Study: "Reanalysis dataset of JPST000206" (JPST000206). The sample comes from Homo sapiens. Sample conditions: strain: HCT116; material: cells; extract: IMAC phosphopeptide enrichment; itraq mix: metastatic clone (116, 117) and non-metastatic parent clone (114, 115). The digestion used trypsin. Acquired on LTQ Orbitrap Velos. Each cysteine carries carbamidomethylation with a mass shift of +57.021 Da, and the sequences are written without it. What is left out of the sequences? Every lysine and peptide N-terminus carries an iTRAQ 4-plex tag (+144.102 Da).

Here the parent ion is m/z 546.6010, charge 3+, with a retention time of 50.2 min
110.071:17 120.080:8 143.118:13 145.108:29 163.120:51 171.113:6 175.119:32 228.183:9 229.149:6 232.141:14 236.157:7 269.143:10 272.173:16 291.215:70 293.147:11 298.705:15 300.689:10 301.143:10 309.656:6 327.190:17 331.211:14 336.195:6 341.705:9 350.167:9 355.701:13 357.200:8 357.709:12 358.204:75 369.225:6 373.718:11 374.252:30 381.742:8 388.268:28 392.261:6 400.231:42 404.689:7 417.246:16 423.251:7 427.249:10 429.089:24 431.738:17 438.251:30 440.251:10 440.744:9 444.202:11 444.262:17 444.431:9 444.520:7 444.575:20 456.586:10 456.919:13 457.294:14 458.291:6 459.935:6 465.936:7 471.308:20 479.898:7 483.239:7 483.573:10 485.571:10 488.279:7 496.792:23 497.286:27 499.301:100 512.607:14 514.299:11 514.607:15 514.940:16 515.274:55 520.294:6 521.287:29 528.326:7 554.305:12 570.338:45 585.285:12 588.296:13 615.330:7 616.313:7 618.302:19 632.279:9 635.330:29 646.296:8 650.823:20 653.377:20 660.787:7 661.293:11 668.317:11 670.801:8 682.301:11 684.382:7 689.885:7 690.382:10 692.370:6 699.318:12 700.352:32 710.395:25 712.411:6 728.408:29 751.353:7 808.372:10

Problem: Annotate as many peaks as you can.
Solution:
291.215 y1 +K
438.251 y2 +M[Oxidation]
585.285 y3 +M[Oxidation]
293.147 y3++
350.167 y4++ +N
232.141 b1 +S
331.211 b2 +V
668.317 b5 +S[Phospho]VA
374.252 y2-CH4SO
521.287 y3-CH4SO
635.330 y4-CH4SO
682.301 y4-NH3
400.231 b3-H3PO4
499.301 b4-H3PO4
570.338 b5-H3PO4
751.353 b6-H2O
728.408 b7-H3PO4
808.372 b7-H2O
145.108 tag ion

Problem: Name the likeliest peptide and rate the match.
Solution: SVS[Phospho]VATGLNM[Oxidation]M[Oxidation]K, probability 99%

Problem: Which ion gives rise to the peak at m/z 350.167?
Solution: The peak at m/z 350.167 is the ion y4++, which here means the last 4 residues (NMMK), charge 2+.